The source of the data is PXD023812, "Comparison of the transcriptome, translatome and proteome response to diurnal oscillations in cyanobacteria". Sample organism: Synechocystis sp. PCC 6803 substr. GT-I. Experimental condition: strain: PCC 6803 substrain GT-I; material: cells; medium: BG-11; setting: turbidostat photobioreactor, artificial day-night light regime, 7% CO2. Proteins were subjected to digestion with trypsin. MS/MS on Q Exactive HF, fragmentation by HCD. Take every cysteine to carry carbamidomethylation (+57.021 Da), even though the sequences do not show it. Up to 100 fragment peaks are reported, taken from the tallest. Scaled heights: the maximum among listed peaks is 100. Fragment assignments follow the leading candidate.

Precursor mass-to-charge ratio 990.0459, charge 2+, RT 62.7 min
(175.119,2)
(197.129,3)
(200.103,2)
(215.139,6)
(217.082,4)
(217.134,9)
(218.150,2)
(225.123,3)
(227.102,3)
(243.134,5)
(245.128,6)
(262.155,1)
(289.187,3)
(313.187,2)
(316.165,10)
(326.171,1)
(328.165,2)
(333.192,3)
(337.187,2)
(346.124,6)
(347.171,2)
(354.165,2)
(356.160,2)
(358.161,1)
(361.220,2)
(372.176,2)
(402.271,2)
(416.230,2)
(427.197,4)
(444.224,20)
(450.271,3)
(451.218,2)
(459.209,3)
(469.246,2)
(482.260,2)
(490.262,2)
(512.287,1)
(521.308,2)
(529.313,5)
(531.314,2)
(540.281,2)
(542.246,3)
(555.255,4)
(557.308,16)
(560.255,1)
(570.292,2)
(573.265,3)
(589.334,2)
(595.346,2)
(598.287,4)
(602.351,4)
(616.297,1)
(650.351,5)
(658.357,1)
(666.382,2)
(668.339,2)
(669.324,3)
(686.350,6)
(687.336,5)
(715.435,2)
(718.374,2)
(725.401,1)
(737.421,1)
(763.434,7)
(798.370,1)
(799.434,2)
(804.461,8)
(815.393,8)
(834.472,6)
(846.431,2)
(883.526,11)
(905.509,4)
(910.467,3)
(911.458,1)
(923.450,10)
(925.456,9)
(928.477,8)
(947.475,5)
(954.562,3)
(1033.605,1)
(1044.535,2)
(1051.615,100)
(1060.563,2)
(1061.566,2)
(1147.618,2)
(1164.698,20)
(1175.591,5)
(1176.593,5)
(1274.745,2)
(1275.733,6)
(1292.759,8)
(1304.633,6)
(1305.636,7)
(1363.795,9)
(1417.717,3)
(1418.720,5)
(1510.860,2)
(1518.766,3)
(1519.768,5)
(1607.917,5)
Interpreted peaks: 218.150 is y2 +AK, 289.187 is y3 +A, 402.271 is y4 +I, 531.314 is y5 +E, 602.351 is y6 +A, 715.435 is y7 +I, 883.526 is y9 +PA, 954.562 is y10 +A, 1051.615 is y11 +P, 1164.698 is y12 +L, 1292.759 is y13 +Q, 1363.795 is y14 +A, 1510.860 is y15 +F, 1607.917 is y16 +P, 804.461 is y16^2, 243.134 is b2 +EI, 372.176 is b3 +E, 616.297 is b5 +PF, 687.336 is b6 +A, 815.393 is b7 +Q, 928.477 is b8 +L, 1033.605 is y11-H2O, 1274.745 is y13-H2O, 1275.733 is y13-NH3, 225.123 is b2-H2O, 354.165 is b3-H2O, 451.218 is b4-H2O, 598.287 is b5-H2O, 669.324 is b6-H2O, 798.370 is b7-NH3, 910.467 is b8-H2O, 911.458 is b8-NH3, 1176.593 is b11-NH3, 215.139 is a2, 200.103 is AQ internal, 217.134 is PF-CO internal, 227.102 is EP internal, 245.128 is PF internal, 313.187 is AQL internal, 316.165 is PFA internal, 337.187 is PAPA internal, 347.171 is FAQ internal, 444.224 is PFAQ internal, 450.271 is PAPAI internal, 482.260 is PAIAE internal, 521.308 is PAPAIA internal, 557.308 is PFAQL internal, 595.346 is PAIAEI internal
What it could be: {"EIEPFAQLPAPAIAEIAAK": "99%"}
Formula: C92H147N21O27
Calculated mass: 1978.0775 Da
Precursor mass error: -0.1 ppm
Bonds covered: 15 of 18
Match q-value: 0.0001
Protein's organism: Synechocystis sp.
Order not shown by the fragments: E1-I2, P11-A12, A18-K19